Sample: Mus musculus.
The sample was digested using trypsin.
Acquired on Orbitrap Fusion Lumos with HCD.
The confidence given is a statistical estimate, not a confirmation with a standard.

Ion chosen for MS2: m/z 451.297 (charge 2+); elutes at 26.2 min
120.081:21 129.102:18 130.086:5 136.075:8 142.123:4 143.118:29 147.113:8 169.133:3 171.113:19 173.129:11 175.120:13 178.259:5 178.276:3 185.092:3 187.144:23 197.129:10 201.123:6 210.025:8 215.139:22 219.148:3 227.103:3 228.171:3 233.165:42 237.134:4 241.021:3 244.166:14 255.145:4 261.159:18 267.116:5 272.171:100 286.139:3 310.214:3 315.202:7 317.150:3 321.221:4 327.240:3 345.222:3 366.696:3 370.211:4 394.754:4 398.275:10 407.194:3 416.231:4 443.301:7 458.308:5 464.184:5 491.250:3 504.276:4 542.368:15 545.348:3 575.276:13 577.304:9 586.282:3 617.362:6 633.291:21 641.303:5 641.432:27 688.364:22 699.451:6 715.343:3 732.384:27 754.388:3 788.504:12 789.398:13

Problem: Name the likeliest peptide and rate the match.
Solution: LFVVKAPK - high

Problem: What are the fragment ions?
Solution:
- 147.113: y1+
- 244.166: y2+
- 315.202: y3+
- 443.301: y4+
- 542.368: y5+
- 641.432: y6+
- 321.221: y6++
- 788.504: y7+
- 394.754: y7++
- 261.159: b2+
- 129.102: y1-H2O+
- 130.086: y1-NH3+
- 233.165: a2+
- 327.240: internal VVK
- 398.275: internal VVKA
- 120.081: immonium F

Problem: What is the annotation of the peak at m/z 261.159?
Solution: m/z 261.159 is assigned as b2+, that is, the first 2 residues (LF), charge 1+.

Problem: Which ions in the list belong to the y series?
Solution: y1, y2, y3, y4, y5, y6 and y7.